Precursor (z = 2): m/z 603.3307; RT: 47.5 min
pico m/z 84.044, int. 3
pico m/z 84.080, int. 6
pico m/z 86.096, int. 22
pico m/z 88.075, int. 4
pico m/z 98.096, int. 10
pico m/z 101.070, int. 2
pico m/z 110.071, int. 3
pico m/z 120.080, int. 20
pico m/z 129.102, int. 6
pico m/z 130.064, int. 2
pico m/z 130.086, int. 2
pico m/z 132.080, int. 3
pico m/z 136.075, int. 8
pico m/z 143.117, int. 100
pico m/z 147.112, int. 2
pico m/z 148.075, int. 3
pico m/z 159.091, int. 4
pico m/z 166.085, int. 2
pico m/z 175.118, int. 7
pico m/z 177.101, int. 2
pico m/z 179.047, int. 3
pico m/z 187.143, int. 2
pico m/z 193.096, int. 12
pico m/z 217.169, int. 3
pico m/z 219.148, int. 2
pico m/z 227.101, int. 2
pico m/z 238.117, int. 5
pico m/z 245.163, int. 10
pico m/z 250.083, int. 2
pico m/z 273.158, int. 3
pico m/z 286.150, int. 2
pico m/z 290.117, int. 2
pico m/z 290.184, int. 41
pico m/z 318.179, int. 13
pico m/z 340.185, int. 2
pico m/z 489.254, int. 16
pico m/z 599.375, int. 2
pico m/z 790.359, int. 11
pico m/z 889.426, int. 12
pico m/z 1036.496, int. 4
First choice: (cam)-YC(cam)LLPEILK [35%]
Measured neutral mass: 1204.647 Da
What each peak is: immonium E-H2O = 84.044 | immonium K-NH3 = 84.080 | immonium L/I = 86.096 | y1-H2O = 129.102 | y1-NH3 = 130.086 | immonium Y = 136.075 | y1 = 147.112 | a1 = 193.096 | y5 = 599.375

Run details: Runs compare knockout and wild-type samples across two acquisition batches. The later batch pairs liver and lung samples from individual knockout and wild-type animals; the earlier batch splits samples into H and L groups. Proteins were cut into peptides with trypsin. These are HCD spectra.